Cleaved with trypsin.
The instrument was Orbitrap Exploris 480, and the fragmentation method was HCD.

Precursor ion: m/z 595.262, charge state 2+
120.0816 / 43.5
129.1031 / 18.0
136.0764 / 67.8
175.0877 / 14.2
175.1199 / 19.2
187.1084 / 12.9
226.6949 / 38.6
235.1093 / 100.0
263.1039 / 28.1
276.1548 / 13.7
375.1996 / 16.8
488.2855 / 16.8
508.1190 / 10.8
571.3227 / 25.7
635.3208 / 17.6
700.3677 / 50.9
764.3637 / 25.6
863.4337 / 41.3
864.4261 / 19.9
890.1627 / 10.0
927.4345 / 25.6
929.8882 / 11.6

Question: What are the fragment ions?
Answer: 175.1199 -> y1; 375.1996 -> y3; 488.2855 -> y4; 635.3208 -> y5; 764.3637 -> y6; 927.4345 -> y7; 263.1039 -> b2; 571.3227 -> y5-CH4SO; 700.3677 -> y6-CH4SO; 863.4337 -> y7-CH4SO; 235.1093 -> a2; 120.0816 -> F immonium; 136.0764 -> Y immonium

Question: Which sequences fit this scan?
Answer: DFYEM(ox)LAER (confident)

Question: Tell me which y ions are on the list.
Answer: y1, y3, y4, y5, y6 and y7.

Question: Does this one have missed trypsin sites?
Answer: None were missed.